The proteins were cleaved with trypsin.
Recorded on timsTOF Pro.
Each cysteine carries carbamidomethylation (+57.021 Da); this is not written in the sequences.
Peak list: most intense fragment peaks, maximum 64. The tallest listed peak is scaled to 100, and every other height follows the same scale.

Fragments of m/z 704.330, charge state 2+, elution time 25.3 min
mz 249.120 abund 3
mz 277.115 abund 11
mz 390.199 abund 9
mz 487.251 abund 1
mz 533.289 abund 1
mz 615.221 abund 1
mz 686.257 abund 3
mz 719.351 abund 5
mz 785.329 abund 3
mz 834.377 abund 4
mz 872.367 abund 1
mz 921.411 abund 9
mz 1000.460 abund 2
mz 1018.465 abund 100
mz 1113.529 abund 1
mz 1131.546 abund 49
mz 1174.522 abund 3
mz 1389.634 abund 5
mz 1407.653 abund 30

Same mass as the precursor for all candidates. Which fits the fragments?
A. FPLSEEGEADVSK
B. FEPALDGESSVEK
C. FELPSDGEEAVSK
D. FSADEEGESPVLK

The answer is C. Matched b and y ions stand at 2 for A, 2 for B, 10 for C and 0 for D.

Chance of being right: 0.99
Peak identities: 249.120 -> a2, 277.115 -> b2, 390.199 -> b3, 487.251 -> b4, 533.289 -> y5, 615.221 -> internal PSDGEE, 719.351 -> y7, 834.377 -> y8, 921.411 -> y9, 1018.465 -> y10, 1113.529 -> y11-H2O, 1131.546 -> y11, 1174.522 -> b11, 1407.653 -> parent